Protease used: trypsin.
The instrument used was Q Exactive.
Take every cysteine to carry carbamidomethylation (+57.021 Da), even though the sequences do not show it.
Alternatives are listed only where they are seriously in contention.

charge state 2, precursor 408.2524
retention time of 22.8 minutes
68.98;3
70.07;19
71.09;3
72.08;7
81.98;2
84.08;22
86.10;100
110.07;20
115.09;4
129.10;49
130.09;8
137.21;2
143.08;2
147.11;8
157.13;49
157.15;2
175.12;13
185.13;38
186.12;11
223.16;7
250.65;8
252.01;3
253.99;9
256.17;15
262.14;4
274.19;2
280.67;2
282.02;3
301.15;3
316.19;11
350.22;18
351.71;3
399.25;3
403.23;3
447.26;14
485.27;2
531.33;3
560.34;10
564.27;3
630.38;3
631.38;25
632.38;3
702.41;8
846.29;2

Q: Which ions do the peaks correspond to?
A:
147.11,y1
262.14,y2
447.26,y4
560.34,y5
280.67,y5++
631.38,y6
316.19,y6++
702.41,y7
351.71,y7++
185.13,b2
256.17,b3
129.10,y1-H2O
130.09,y1-NH3
157.13,a2
399.25,prec-H2O++
115.09,int AA-CO
143.08,int AA
186.12,int GK
301.15,int GKD
84.08,K-NH3 immonium
86.10,L/I immonium

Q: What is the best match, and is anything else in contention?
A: LAALGKDK 0.99

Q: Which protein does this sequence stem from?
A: GEO07453p1 (RpL26, Q9VVU2), residues 127 to 134.

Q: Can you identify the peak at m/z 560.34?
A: For m/z 560.34, the assignment is y5: the last 5 residues (LGKDK), charge 1+.

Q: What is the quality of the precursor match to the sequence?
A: The computed m/z is 408.2529; the error is therefore -1.2 ppm.

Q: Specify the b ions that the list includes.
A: b2 and b3.